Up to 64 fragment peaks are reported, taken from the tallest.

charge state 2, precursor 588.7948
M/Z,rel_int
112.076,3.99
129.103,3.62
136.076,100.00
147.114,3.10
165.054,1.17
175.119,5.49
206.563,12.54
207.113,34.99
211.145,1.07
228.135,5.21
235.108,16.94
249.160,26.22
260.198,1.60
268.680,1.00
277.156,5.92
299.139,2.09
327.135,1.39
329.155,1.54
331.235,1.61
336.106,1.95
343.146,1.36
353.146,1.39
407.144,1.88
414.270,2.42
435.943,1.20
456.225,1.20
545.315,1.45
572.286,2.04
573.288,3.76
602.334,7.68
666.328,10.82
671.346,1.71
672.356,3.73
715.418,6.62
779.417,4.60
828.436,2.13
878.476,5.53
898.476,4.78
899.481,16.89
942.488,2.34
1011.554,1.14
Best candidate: AYYLGMM(ox)ALK
Reliability: toss-up
Lower-ranked matches: AYYLGM(ox)MALK (toss-up)
Protein match: DNA-directed RNA polymerase subunit beta (PF1564, Q8U0M3) | Taxon: Pyrococcus furiosus | Precursor neutral mass: 1175.575 Da
Annotation (best match): y1-H2O at 129.10, imm Y at 136.08, y1 at 147.11, a2 at 207.11, b2 at 235.11, int(YL-CO) at 249.16, y2 at 260.20, int(YL) at 277.16, int(YY-CO) at 299.14, int(YY) at 327.14, y3 at 331.24, int(GMM(ox)) at 336.11, int(GMM(ox)A) at 407.14, y4-CH4SO at 414.27, y5-CH4SO at 545.32, y6-CH4SO at 602.33, y6 at 666.33, y7-CH4SO at 715.42, y7 at 779.42, y8 at 942.49

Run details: This one is from Pyrococcus furiosus. The sample: material: His-tag affinity eluate from cell lysate; genotype: His-tagged rpoD (RNA polymerase subunit D); treatment: pulldown bait: His-tagged RNA polymerase; time: 12 hours growth; medium: half-strength SME with yeast extract, peptone, pyruvate; setting: 95 °C, anaerobic. Cleaved with trypsin. Tandem mass spectra were obtained on Q Exactive HF.